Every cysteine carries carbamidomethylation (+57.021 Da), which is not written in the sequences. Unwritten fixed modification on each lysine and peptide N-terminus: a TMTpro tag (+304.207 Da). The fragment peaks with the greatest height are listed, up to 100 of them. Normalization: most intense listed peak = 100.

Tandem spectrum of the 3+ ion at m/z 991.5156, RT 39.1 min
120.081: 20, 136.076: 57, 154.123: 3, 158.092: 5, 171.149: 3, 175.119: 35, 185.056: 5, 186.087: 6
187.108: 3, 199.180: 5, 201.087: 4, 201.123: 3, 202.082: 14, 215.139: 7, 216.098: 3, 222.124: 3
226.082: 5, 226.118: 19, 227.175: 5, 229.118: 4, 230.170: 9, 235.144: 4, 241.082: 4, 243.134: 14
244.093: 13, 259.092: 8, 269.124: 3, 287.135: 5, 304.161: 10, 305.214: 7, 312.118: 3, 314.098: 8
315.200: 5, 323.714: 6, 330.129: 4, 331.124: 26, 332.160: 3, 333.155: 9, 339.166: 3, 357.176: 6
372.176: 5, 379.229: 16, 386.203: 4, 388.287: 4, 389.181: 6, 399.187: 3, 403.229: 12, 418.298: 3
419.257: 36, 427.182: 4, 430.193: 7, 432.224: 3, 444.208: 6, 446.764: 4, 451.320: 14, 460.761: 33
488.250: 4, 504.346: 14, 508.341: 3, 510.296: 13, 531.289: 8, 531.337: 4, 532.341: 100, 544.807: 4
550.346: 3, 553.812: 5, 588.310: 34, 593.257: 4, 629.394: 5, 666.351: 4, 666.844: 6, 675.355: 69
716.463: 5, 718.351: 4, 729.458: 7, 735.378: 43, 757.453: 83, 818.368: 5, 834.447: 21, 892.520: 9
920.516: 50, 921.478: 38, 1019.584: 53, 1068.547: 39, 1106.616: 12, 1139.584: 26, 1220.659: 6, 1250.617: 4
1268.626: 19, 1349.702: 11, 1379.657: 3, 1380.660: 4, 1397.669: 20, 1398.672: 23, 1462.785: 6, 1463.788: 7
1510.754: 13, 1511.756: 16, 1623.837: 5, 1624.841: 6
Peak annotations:
ion	m/z
y1	175.12
y2	304.16
y3	403.23
y4	531.29
y5	588.31
y6	735.38
y7	834.45
y8	921.48
y9	1068.55
y10	1139.58
y11	1268.63
y12	1397.67
y13	1510.75
y14	1623.84
b1	419.26
b2	532.34
b3	629.39
b4	757.45
b5	920.52
b6	1019.58
b7	1106.62
b8	1220.66
b9	1349.70
b10	1462.79
y1-NH3	158.09
y2-NH3	287.14
y3-NH3	386.20
y6-NH3	718.35
y11-H2O	1250.62
y12-H2O	1379.66
a2	504.35
a4	729.46
a5	892.52
internal GQ	186.09
internal VS	187.11
internal LL-CO	199.18
internal EA	201.09
internal VE-CO	201.12
internal SN	202.08
internal EL-CO	215.14
internal NE-CO	216.10
internal NE-H2O	226.08
internal PQ	226.12
internal LL	227.18
internal VE	229.12
internal EE-H2O	241.08
internal EL	243.13
internal NE	244.09
internal EE	259.09
internal EEA-H2O	312.12
internal EEA	330.13
internal SNE	331.12
internal FGQ	333.16
internal NEL-H2O	339.17
internal NEL	357.18
internal LEE	372.18
internal PQY	389.18
internal VSNE	430.19
internal VFGQ	432.22
internal SNEL	444.21
internal PQYV	488.25
Imm-F	120.08
Imm-Y	136.08
tag ion	305.21
y12-H2O iso1	1380.66
y12 iso1	1398.67
b10 iso1	1463.79
y13 iso1	1511.76
y14 iso1	1624.84
Candidate: NLPQYVSNELLEEAFSVFGQVER (0.99)
Modified residues: only the fixed ones | Chemical formula: C128[13C]7H207N31[15N]2O42 | Theoretical neutral mass: 2971.5252 Da | Precursor error: -0.1 ppm | Backbone bonds with an ion: 22 of 22 | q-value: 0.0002 | Protein match: Non-POU domain-containing octamer-binding protein (Nono, Q99K48) | Location: 156-178 | Species: Mus musculus | Observed mass: 2971.525 Da | Stretches of unproven order: none

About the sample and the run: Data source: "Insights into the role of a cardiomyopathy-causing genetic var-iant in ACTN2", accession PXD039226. Sample origin: Mus musculus. Sample conditions: strain: C57BL/6J; material: embryonic heart ventricle; time: embryonic day 15.5; multiplexed genotypes: wild type and homozygous Actn2 p.Met228Thr (6 each). Protease used: trypsin. MS used: Q Exactive HF.